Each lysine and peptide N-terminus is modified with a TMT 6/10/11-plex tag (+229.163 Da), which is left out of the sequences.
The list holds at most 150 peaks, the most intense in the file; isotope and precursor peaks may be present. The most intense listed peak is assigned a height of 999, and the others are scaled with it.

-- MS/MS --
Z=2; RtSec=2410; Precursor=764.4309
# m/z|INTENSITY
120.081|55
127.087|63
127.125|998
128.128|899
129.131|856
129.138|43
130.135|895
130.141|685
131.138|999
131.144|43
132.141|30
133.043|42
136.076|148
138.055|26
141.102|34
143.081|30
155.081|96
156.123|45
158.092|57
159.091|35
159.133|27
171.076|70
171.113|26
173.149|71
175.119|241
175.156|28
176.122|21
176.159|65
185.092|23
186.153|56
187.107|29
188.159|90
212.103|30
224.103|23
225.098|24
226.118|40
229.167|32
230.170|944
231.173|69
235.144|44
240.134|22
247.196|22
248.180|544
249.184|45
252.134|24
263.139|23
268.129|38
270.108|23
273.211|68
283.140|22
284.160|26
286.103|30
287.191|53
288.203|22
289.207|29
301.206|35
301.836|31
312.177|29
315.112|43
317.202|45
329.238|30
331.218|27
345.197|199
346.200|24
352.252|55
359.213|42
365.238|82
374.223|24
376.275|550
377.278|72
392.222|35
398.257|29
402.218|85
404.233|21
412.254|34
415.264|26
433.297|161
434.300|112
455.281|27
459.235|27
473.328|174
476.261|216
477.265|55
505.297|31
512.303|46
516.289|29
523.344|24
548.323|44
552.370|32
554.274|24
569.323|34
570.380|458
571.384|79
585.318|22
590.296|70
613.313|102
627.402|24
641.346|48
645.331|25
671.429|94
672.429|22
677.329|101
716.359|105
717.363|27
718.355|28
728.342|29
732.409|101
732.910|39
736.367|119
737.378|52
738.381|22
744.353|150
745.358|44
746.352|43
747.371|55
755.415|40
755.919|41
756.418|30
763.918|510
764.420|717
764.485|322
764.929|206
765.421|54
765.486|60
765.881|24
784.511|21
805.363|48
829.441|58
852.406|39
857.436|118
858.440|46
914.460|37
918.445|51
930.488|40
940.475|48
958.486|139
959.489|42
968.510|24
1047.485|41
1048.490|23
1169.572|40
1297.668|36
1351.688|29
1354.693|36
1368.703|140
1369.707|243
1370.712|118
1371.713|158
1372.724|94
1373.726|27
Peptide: DGPNMLTPPK
Match probability: 99%
Formula: C62[13C]8H116N14[15N]2O19S; Precursor error: -3.9 ppm; Matched intensity: 55%; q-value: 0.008; Precursor neutral mass: 1526.847 Da; Order taken from the database: P3-N4
Matched peaks: 127.13 tag reporter; 128.13 tag reporter; 129.13 tag reporter; 129.14 tag reporter; 130.14 tag reporter; 130.14 tag reporter; 131.14 tag reporter; 131.14 tag reporter; 132.14 tag reporter 13C; 230.17 whole tag; 231.17 whole tag 13C; 317.20 a1; 345.20 b1; 346.20 b1 13C; 374.22 a2; 376.28 y1; 377.28 y1 13C; 402.22 b2; 473.33 y2; 552.37 y3-H2O; 570.38 y3; 571.38 y3 13C; 585.32 a4; 613.31 b4; 671.43 y4; 672.43 y4 13C; 716.36 a5; 717.36 a5 13C; 744.35 b5; 745.36 b5 13C; 755.92 parent-NH3(2+); 756.42 parent-NH3(2+) 13C; 784.51 y5; 829.44 a6; 857.44 b6; 858.44 b6 13C; 930.49 a7; 940.48 b7-H2O; 958.49 b7; 959.49 b7 13C

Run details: Biological source: Haliotis discus hannai. Conditions of this sample: run type: fraction series; material: cerebral ganglion; time of day: 00:00 (group D) and 12:00 (group L) mixed in TMT set. Enzyme used for proteolysis: trypsin. Acquisition details: instrument LTQ FT, fragmentation HCD.